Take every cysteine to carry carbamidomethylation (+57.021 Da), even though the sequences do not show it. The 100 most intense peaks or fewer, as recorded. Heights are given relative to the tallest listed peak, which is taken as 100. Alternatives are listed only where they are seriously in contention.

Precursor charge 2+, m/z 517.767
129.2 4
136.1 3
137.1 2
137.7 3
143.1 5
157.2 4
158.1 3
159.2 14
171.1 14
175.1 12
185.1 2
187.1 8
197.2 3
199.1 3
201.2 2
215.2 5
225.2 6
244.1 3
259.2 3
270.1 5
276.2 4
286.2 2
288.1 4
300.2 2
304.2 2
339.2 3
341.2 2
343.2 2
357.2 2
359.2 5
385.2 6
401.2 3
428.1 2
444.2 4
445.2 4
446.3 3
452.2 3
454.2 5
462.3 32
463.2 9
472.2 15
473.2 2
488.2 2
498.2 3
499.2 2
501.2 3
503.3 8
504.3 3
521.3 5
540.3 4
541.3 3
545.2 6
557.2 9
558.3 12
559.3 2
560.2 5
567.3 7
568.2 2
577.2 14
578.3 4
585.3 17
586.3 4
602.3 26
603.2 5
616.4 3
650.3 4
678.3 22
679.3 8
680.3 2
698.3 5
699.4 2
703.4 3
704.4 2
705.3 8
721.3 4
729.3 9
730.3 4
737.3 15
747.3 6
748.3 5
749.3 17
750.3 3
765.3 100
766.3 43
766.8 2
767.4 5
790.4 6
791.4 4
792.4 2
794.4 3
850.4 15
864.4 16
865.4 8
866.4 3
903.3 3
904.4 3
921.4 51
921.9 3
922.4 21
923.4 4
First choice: LGVSTDWTR
Conf.: secure
Runners-up: none in contention
Modified residues: none
Intensity explained: 49%
Backbone bonds with an ion: 8 of 8
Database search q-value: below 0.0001
Protein's organism: Trichodesmium erythraeum
Residues the ladder does not order: none
Annotation:
ion	m/z
a2	143.1
imm W	159.2
b2	171.1
y1	175.1
y2-NH3	259.2
b3	270.1
y2	276.2
b4-H2O	339.2
b4	357.2
y3-H2O	444.2
y3	462.3
y3 iso1	463.2
y4-NH3	560.2
y4	577.2
y4 iso1	578.3
y5	678.3
y5 iso1	679.3
y6-H2O	747.3
y6	765.3
y6 iso1	766.3
y7	864.4
y7 iso1	865.4
y8	921.4

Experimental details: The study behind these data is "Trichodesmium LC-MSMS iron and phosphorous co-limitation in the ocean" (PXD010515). Sample organism: Trichodesmium erythraeum IMS101. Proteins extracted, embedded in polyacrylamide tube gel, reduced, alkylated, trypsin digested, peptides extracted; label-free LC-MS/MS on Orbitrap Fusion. The sample: strain: IMS101. Enzymatic digestion was performed using trypsin. The experiment used Orbitrap Fusion as its mass spectrometer. The fragment scans are low resolution (about ±0.5 m/z).